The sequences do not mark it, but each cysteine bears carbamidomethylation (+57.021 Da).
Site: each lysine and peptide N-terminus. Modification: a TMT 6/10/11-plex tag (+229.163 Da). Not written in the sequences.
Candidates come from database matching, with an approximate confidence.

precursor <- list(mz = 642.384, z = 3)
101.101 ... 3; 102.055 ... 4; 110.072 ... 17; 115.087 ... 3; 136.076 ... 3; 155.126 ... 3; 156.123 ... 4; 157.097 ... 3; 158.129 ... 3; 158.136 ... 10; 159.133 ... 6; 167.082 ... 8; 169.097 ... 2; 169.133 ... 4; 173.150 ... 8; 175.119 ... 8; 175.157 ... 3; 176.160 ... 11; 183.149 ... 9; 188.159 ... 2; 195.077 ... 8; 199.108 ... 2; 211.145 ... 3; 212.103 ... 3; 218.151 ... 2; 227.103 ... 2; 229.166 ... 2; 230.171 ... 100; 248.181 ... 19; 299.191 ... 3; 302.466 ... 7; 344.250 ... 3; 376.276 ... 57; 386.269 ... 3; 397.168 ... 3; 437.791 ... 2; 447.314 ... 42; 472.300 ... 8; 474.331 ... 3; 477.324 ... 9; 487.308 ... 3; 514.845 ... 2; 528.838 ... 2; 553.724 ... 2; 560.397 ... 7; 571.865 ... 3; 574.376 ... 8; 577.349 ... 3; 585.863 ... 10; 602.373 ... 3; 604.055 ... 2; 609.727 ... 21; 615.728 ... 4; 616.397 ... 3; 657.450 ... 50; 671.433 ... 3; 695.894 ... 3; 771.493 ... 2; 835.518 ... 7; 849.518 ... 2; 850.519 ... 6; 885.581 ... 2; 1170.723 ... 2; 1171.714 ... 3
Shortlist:
#1 RKMS(ph)LNPIAK, 99%
PTMs: phosphorylation on S4
Chemical formula: C74[13C]12H153N19[15N]3O22PS
Calculated mass: 1924.1302 Da
Backbone bonds with an ion: 7 of 9
Protein's organism: Homo sapiens
Annotated peaks:
* 230.171 = tag ion
* 376.276 = y(1)
* 386.269 = b(1)
* 437.791 = b(3)^2
* 447.314 = y(2)
* 472.300 = b(4)-98^2
* 528.838 = b(5)-98^2
* 560.397 = y(3)
* 585.863 = b(6)-98^2
* 609.727 = prec-98^3
* 657.450 = y(4)
* 771.493 = y(5)
* 1170.723 = b(6)-98
* 1171.714 = b(6)-98 iso1

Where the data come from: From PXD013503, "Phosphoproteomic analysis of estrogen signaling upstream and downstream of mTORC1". Source organism: Homo sapiens. Sample details: strain: MCF-7; material: cells; mixed conditions: estrogen; estrogen plus rapamycin. Recorded on Q Exactive.